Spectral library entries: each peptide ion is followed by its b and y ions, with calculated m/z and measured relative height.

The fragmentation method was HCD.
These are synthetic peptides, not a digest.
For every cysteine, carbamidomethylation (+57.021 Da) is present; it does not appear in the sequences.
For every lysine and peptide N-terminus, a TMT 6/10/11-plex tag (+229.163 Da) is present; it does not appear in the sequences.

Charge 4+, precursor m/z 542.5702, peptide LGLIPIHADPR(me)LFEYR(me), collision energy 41
mz:189.135 ab:0.10 "y1"
mz:343.254 ab:0.04 "b1"
mz:352.198 ab:0.20 "y2"
mz:400.276 ab:0.24 "b2"
mz:481.241 ab:0.01 "y3"
mz:487.323 ab:0.01 "b7^2"
mz:504.785 ab:1.00 "y7^2"
mz:513.360 ab:0.51 "b3"
mz:580.355 ab:0.02 "b9^2"
mz:626.444 ab:0.34 "b4"
mz:628.309 ab:0.04 "y4"
mz:666.346 ab:0.03 "y10^2"
mz:723.497 ab:0.02 "b5"
mz:741.393 ab:0.06 "y5"
mz:771.415 ab:0.02 "y12^2"
mz:836.581 ab:0.06 "b6"

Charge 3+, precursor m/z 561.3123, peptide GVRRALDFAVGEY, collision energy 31
mz:182.081 ab:0.67 "y1"
mz:311.124 ab:0.03 "y2"
mz:349.735 ab:0.02 "b4^2"
mz:368.145 ab:0.05 "y3"
mz:441.795 ab:0.02 "b6^2"
mz:467.214 ab:0.04 "y4"
mz:499.309 ab:1.00 "b7^2"
mz:572.843 ab:0.09 "b8^2"
mz:608.362 ab:0.54 "b9^2"
mz:657.896 ab:0.38 "b10^2"
mz:685.319 ab:0.05 "y6"
mz:686.407 ab:0.55 "b11^2"
mz:750.928 ab:0.90 "b12^2"

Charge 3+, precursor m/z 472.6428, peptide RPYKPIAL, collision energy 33
mz:132.102 ab:0.59 "y1"
mz:193.639 ab:0.31 "b1^2"
mz:203.139 ab:0.65 "y2"
mz:323.697 ab:0.04 "b3^2"
mz:386.271 ab:0.21 "b1"
mz:413.276 ab:0.59 "y4"
mz:467.302 ab:0.15 "y6^2"
mz:502.326 ab:1.00 "b4^2"
mz:515.829 ab:0.19 "y7^2"
mz:550.853 ab:0.16 "b5^2"
mz:607.395 ab:0.59 "b6^2"
mz:642.913 ab:0.48 "b7^2"
mz:646.387 ab:0.15 "b3"
mz:770.534 ab:0.05 "y5"
mz:1030.650 ab:0.09 "y7"